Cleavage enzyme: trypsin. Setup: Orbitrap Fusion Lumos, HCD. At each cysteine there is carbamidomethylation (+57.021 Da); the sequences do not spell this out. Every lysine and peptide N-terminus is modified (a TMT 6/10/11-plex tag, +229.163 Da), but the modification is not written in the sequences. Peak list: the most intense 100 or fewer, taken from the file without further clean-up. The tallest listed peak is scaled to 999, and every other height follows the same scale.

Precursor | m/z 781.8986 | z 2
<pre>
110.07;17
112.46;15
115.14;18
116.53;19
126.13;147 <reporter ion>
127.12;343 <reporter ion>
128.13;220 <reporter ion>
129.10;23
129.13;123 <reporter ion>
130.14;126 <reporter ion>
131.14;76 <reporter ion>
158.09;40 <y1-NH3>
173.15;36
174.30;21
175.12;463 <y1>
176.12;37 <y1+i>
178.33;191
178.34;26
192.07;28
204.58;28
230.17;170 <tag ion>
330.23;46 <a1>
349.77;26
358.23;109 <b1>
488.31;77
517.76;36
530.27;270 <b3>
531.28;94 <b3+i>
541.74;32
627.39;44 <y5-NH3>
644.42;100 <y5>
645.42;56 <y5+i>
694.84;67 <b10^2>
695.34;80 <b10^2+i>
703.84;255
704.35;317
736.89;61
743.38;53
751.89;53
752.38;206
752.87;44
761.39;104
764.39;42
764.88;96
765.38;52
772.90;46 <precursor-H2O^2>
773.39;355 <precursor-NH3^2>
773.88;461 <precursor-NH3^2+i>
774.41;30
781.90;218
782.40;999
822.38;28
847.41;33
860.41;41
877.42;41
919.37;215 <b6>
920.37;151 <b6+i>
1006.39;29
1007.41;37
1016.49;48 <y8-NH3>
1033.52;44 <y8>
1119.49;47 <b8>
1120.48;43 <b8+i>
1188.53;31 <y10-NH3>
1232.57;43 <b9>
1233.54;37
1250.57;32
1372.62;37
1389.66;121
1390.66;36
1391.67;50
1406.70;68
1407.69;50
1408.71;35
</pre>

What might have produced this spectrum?
QGDNCDSIIRR
Certainty: 0.99

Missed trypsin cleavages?
After R10; 1 in total.